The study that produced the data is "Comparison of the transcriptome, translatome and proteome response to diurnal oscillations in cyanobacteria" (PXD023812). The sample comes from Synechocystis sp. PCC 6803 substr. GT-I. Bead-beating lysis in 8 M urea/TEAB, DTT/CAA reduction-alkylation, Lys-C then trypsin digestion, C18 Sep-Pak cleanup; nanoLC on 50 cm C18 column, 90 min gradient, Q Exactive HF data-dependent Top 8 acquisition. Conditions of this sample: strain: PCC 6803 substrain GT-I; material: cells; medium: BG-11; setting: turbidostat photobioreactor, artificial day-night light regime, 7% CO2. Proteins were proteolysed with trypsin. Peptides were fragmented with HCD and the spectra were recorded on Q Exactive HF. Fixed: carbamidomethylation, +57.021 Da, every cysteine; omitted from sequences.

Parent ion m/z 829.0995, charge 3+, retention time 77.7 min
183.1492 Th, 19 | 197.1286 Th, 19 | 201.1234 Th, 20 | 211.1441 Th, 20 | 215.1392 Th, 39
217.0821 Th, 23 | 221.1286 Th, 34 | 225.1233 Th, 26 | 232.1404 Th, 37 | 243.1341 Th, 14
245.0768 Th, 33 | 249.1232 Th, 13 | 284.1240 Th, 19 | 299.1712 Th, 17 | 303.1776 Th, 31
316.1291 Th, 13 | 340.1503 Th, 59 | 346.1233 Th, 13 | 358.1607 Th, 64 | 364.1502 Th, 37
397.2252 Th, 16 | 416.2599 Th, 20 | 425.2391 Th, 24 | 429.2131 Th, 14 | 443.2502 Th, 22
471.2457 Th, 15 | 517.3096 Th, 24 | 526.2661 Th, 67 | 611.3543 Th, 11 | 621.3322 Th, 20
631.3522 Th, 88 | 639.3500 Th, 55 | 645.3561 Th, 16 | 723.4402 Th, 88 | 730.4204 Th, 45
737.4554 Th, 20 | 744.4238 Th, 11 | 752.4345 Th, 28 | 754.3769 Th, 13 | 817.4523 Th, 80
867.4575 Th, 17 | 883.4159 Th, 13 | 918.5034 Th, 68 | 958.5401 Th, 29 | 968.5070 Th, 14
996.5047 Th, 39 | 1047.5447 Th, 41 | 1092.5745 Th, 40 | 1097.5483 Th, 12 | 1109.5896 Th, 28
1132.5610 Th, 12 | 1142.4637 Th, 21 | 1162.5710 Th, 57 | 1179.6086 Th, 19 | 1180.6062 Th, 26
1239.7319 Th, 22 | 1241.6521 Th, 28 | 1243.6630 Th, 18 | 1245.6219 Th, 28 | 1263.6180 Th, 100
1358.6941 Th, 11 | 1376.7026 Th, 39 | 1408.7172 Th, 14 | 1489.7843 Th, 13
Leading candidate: ELDIPLWEIITDETSVNTLAGR (prob. 99%)
Calculated mass: 2484.2748 Da
Bond coverage: 17 of 21
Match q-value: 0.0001
Organism: Synechocystis sp.
Precursor neutral mass: 2484.277 Da
Order not shown by the fragments: E1-L2, P5-W7, G21-R22
Assignments:
183.1492 Th, 19 internal IP-CO | 197.1286 Th, 19 ? | 201.1234 Th, 20 ? | 211.1441 Th, 20 internal IP | 215.1392 Th, 39 a2
217.0821 Th, 23 internal TD | 221.1286 Th, 34 ? | 225.1233 Th, 26 b2-H2O | 232.1404 Th, 37 y2 | 243.1341 Th, 14 b2
245.0768 Th, 33 internal DE | 249.1232 Th, 13 ? | 284.1240 Th, 19 ? | 299.1712 Th, 17 ? | 303.1776 Th, 31 y3
316.1291 Th, 13 internal WE | 340.1503 Th, 59 b3-H2O | 346.1233 Th, 13 internal TDE | 358.1607 Th, 64 b3 | 364.1502 Th, 37 ?
397.2252 Th, 16 internal PLW | 416.2599 Th, 20 y4 | 425.2391 Th, 24 ? | 429.2131 Th, 14 internal LWE | 443.2502 Th, 22 a4
471.2457 Th, 15 b4 | 517.3096 Th, 24 y5 | 526.2661 Th, 67 internal PLWE | 611.3543 Th, 11 ? | 621.3322 Th, 20 ?
631.3522 Th, 88 y6 | 639.3500 Th, 55 internal PLWEI | 645.3561 Th, 16 ? | 723.4402 Th, 88 ? | 730.4204 Th, 45 y7
737.4554 Th, 20 ? | 744.4238 Th, 11 ? | 752.4345 Th, 28 internal PLWEII | 754.3769 Th, 13 ? | 817.4523 Th, 80 y8
867.4575 Th, 17 b7 | 883.4159 Th, 13 ? | 918.5034 Th, 68 y9 | 958.5401 Th, 29 ? | 968.5070 Th, 14 a8
996.5047 Th, 39 b8 | 1047.5447 Th, 41 y10 | 1092.5745 Th, 40 ? | 1097.5483 Th, 12 ? | 1109.5896 Th, 28 b9
1132.5610 Th, 12 ? | 1142.4637 Th, 21 ? | 1162.5710 Th, 57 y11 | 1179.6086 Th, 19 ? | 1180.6062 Th, 26 ?
1239.7319 Th, 22 ? | 1241.6521 Th, 28 ? | 1243.6630 Th, 18 ? | 1245.6219 Th, 28 ? | 1263.6180 Th, 100 y12
1358.6941 Th, 11 y13-H2O | 1376.7026 Th, 39 y13 | 1408.7172 Th, 14 ? | 1489.7843 Th, 13 y14